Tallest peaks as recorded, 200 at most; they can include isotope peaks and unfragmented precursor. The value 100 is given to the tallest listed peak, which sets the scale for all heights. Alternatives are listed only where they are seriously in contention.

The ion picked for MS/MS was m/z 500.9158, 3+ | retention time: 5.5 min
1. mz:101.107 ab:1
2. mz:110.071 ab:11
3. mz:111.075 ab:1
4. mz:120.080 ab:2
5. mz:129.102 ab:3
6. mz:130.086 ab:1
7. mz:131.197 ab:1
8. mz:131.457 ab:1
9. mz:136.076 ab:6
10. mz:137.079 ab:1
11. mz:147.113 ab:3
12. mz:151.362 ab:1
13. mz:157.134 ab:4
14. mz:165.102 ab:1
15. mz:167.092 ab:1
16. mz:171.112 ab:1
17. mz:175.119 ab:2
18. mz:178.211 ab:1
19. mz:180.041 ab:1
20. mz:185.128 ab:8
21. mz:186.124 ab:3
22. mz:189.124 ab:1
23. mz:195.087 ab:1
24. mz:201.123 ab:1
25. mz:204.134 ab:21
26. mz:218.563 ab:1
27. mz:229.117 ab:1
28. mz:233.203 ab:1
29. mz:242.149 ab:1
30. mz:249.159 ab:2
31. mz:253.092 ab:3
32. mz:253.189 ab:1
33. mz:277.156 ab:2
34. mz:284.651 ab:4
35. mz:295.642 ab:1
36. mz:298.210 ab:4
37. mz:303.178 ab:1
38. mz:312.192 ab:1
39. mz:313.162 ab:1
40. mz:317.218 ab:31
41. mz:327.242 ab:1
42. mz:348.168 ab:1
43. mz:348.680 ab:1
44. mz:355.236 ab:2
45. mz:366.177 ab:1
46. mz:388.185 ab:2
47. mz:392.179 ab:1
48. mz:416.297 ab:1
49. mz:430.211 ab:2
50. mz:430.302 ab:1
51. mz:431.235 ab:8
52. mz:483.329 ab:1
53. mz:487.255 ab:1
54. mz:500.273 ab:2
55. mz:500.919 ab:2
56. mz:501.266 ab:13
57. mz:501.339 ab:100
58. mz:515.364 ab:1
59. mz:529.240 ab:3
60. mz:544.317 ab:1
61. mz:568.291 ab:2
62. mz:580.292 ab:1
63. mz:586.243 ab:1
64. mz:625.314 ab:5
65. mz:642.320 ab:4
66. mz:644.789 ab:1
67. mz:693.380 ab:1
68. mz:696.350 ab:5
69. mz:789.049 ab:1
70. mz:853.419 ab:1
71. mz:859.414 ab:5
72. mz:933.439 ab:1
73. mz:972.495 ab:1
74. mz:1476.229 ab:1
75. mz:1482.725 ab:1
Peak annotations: 175.119 is y1, 303.178 is y3, 431.235 is y5, 568.291 is y6, 284.651 is y6^2+, 625.314 is y7, 313.162 is y7^2+, 696.350 is y8, 348.680 is y8^2+, 859.414 is y9, 430.211 is y9^2+, 972.495 is y10, 253.092 is b2, 366.177 is b3, 529.240 is b4, 642.320 is b5, 933.439 is b8, 348.168 is b3-H2O, 392.179 is int. DLY, 110.071 is H immonium, 136.076 is Y immonium, 111.075 is H immonium isotope, 137.079 is Y immonium isotope
Best match: HDLYIYAGHGAGAR
Probability: 0.99
Modifications: none | Calculated mass: 1499.7270 Da | Precursor error: -0.9 ppm | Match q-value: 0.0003 | Order not fixed by the main ion series: H1-D2, G10-A11, G12-A13

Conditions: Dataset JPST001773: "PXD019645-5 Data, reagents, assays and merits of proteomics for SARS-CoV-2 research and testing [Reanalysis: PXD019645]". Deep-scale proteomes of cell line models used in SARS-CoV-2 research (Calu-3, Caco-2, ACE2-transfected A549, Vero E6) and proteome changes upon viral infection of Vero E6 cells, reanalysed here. enzyme=trypsin. The instrument was Orbitrap Fusion Lumos.